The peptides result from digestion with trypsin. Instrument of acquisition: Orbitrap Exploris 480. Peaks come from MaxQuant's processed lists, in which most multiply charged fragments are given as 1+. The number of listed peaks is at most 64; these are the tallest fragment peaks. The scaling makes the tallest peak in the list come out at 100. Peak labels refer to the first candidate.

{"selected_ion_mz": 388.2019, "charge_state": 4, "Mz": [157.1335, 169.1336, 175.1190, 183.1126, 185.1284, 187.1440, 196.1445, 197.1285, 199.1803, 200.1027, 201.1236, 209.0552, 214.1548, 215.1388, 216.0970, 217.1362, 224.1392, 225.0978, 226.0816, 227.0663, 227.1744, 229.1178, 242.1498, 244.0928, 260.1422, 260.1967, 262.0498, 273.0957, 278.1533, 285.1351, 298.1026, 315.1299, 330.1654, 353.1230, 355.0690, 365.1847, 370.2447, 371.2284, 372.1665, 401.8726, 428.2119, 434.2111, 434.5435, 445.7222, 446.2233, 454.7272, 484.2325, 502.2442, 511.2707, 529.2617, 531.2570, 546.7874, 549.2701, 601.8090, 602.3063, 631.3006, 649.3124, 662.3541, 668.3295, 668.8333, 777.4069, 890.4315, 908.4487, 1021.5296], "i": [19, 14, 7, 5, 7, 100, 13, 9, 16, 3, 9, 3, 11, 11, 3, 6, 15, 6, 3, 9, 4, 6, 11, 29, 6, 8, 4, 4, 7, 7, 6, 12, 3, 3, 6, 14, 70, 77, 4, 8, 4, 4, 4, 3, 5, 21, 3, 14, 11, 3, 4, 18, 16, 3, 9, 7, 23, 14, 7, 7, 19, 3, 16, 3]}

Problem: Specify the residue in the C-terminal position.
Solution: K, lysine.

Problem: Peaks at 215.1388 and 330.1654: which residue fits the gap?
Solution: With a residue mass of 115.0269, aspartate (D) matches the gap of 115.0266.

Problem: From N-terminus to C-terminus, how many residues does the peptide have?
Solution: Peptide length = 13 residues.

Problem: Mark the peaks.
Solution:
187.14 → a2+
244.09 → int. DQ
649.31 → y5+
454.73 → y7++
777.41 → y6+
157.13 → int. AI-CO
546.79 → y9++
908.45 → y7+
502.24 → y4+
365.18 → y3+
315.13 → int. DQA
511.27 → y8++
215.14 → b2+
201.12 → int. LD-CO
602.31 → y10-NH3++
197.13 → b2-H2O+
668.83 → y11++ iso1
285.14 → int. FH
668.33 → y11++
631.30 → y5-H2O+
278.15 → y2+
185.13 → int. AI
225.10 → int. HS
260.14 → y2-H2O+
229.12 → int. LD
372.17 → int. FHS
428.21 → int. LDQA
200.10 → int. QA
484.23 → y4-H2O+
445.72 → y7-H2O++
601.81 → y10-H2O++
529.26 → b5+
330.17 → b3+
890.43 → y7-H2O+
1021.53 → y8+
216.10 → int. DQ-CO

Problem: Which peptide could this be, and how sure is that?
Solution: TLDQAIMKFHSMK (0.99)